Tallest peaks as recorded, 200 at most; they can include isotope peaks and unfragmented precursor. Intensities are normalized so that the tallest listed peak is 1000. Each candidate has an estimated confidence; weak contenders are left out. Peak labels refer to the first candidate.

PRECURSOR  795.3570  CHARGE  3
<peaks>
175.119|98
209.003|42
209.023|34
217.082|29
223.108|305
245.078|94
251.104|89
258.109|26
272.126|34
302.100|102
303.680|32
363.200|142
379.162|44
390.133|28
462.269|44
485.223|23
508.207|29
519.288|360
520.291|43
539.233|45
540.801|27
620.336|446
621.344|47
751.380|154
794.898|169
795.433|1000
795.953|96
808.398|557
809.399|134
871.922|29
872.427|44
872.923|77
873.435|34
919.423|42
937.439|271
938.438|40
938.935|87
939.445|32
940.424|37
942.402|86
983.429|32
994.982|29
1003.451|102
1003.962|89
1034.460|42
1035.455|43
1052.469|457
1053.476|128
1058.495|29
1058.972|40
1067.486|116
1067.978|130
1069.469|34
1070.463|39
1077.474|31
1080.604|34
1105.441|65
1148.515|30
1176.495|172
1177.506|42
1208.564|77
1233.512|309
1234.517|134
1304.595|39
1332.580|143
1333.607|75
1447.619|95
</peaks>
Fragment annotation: 808.398 (y8); 1052.469 (y10); 620.336 (y6); 519.288 (y5); 1233.512 (b10); 223.108 (a2); 937.439 (y9); 1176.495 (b9); 751.380 (y7); 1332.580 (b11); 363.200 (y3); 809.399 (y8+i); 1234.517 (b10+i); 1067.978 (y19²⁺+i); 1053.476 (y10+i); 1067.486 (y19²⁺); 302.100 (internal DEG); 1003.451 (y18²⁺); 175.119 (y1); 1447.619 (b12); 245.078 (internal DE); 1003.962 (y18²⁺+i); 251.104 (b2); 938.935 (y17²⁺); 942.402 (b7); 1208.564 (y12); 621.344 (y6+i); 462.269 (y4); 379.162 (b3); 1035.455 (y10-NH3); 520.291 (y5+i); 1177.506 (b9+i); 1034.460 (y10-H2O); 919.423 (y9-H2O); 938.438 (y9+i); 1058.972 (y19-NH3²⁺); 1304.595 (a11); 272.126 (internal GVD); 939.445 (y9+2i); 217.082 (internal DE-CO); 508.207 (b4); 258.109 (internal QE)
Match: SYQEYRDYAGVDEGMTGVSTR
Match probability: 99%
Modified residues: none | Error: +4.4 ppm | Explained intensity: 72% | Stretches of unproven order: S1-Y2, Y5-D7, Y8-A9, S19-T20

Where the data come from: Sample: Burkholderia sp. H5.7(2011). Conditions of this sample: strain: SRS-46; genome: SAMN08567954; material: cells; treatment: uranyl nitrate; dose: 1000 µM uranium; time: 1 day; medium: 4 M medium with 0.04% yeast extract. enzyme=trypsin. Instrument used: Q Exactive.